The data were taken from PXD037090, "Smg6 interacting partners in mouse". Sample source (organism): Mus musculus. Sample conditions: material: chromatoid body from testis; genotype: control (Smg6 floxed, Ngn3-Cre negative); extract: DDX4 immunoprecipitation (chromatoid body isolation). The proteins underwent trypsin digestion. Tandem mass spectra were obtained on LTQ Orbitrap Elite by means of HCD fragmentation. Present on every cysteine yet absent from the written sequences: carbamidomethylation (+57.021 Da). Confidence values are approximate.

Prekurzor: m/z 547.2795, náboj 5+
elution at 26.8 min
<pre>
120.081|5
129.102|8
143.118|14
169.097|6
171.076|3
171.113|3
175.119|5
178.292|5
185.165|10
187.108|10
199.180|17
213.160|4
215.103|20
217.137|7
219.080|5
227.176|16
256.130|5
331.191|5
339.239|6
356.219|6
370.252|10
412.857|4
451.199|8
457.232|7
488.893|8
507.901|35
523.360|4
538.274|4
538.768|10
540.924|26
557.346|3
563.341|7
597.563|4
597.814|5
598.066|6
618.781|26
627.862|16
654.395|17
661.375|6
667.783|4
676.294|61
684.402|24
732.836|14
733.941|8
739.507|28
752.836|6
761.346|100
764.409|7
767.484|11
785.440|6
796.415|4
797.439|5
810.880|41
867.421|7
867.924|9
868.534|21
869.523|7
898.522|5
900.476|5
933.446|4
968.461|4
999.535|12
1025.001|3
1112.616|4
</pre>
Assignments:
y1	175.12
y6	661.38
y6^2	331.19
y8^2	457.23
y9^2	538.77
y10^2	618.78
y10^3	412.86
y11^2	676.29
y11^3	451.20
y12^2	732.84
y12^3	488.89
y13^2	761.35
y13^3	507.90
y14^2	810.88
y14^3	540.92
y15^2	867.42
y17^2	968.46
y18^2	1025.00
y21^3	796.42
b2	215.10
b9	999.54
b10	1112.62
y11-NH3^2	667.78
y13-NH3^2	752.84
b5-H2O	538.27
a2	187.11
int. GI-CO	143.12
int. GI	171.11
int. IV-CO	185.17
int. IV	213.16
int. PLK	339.24
int. PLKLA	523.36
y15^2 M+1	867.92
ID: VDMPLKLAMIVGIDCYHDTTAGRR
Certainty: 99%
Elemental formula: C117H194N34O35S3; Calculated mass: 2731.3608 Da; Intensity explained: 63%; Protein match: Piwi-like protein 1 (Piwil1, Q9JMB7); Residues: 620-643; Taxon: Mus musculus; Order taken from the database: V1-D2, P4-K6, A8-M9, H17-D18, T19-R23